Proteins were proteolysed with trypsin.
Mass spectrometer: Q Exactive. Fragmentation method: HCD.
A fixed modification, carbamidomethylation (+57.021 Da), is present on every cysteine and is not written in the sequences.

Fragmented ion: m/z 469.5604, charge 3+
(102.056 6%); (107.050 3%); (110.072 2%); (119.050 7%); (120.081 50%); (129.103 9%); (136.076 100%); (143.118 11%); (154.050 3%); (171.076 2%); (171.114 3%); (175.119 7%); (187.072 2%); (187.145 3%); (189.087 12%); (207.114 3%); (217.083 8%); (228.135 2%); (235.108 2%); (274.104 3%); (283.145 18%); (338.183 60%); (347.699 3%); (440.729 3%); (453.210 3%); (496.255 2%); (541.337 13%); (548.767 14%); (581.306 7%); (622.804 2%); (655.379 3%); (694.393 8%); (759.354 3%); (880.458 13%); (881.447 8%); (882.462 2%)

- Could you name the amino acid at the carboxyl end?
  Arginine (R)

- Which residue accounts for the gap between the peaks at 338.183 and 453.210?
  The residue mass of aspartate (D) is 115.027, which matches the gap of 115.027.

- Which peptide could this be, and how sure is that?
    YFSEGEIKDYR (99%)

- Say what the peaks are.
  Y immonium	136.08
y2	338.18
F immonium	120.08
a2	283.15
y9++	548.77
y7	880.46
internal SE-CO	189.09
internal SE	217.08
y5	694.39
y4	581.31
y1	175.12
E immonium	102.06
y7++	440.73
internal FS-CO	207.11
internal SEG	274.10
y3	453.21
y5++	347.70
internal EG	187.07
internal FS	235.11

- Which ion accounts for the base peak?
  The ion Y immonium accounts for m/z 136.076: the immonium ion of tyrosine.

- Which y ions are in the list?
  y1, y2, y3, y4, y5, y7 and y9.

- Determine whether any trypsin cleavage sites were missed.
  Missed sites: 1, after K8.

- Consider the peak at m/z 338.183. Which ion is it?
  For m/z 338.183, the assignment is y2: the last 2 residues (YR), charge 1+.